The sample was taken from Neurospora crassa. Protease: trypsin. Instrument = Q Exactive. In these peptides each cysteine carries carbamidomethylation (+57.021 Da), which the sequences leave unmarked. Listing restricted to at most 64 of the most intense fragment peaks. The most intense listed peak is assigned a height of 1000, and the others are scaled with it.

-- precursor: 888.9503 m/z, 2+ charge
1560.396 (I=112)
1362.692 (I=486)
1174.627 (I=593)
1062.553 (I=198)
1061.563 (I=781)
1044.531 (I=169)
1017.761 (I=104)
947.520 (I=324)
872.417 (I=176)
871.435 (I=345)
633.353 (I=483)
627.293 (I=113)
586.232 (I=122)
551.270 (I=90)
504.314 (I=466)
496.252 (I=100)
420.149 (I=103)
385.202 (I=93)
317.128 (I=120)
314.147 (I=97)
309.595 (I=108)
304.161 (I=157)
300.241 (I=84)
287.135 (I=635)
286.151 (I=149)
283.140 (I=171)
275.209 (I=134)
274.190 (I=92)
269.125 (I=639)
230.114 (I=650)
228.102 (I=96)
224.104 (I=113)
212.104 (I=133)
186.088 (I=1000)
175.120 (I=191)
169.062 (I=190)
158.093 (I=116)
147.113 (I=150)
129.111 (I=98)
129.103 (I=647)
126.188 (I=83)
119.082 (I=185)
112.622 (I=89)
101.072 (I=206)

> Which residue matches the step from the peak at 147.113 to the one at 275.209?
A gap of 128.096 fits lysine (K), residue mass 128.095.

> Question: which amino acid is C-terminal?
Residue: lysine (K).

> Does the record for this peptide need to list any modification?
No, none.

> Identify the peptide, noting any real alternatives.
ANTQGMINSNLETQKK (99%)

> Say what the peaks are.
147.113 is y1, 275.209 is y2, 504.314 is y4, 633.353 is y5, 947.520 is y8, 1061.563 is y9, 1174.627 is y10, 1362.692 is y12, 186.088 is b2, 287.135 is b3, 129.103 is y1-H2O, 1044.531 is y9-NH3, 169.062 is b2-NH3, 269.125 is b3-H2O, 586.232 is b6-NH3, 158.093 is a2, 212.104 is TQ-H2O internal, 230.114 is TQ internal, 317.128 is QGM internal, 101.072 is imm. Q

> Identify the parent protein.
PH domain-containing protein (NCU03886, Q7RZE1), residues 105 to 120.

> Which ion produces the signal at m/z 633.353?
Ion y5 is the peak at m/z 633.353: the last 5 residues (ETQKK), charge 1+.